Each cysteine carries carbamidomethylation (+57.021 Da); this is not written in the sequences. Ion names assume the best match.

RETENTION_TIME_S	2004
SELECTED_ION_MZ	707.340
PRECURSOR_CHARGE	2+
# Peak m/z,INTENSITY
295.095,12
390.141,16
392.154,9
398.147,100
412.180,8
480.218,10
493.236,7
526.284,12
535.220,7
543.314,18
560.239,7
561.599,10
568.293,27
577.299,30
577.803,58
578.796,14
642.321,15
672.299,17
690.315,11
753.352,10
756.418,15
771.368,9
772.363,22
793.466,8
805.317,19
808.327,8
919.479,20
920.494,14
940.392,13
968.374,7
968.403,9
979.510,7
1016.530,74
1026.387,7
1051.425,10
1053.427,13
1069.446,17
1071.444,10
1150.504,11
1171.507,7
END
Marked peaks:
398.147: b3+
412.180: int(FYT)
535.220: b8++
568.293: y9-H2O++
577.299: y9++
672.299: int(PYFYT)
756.418: y6+
771.368: int(PYFYTV)
805.317: b6+
919.479: y7+
940.392: a7+
968.403: b7+
1016.530: y8+
1051.425: b8-H2O+
1069.446: b8+
1150.504: b9-H2O+
Match: MEHPYFYTVVK
P(correct): 0.99
Modified residues: none; Formula: C68H96N14O17S; Calculated monoisotopic mass: 1412.6799 Da; Bond coverage: 7 of 10; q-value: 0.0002; Neutral mass: 1412.665 Da; Order not shown by the fragments: M1-E2, V9-K11

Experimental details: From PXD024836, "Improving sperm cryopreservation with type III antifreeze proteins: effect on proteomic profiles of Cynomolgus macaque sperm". The protease here was trypsin. What were the spectra measured on? timsTOF Pro.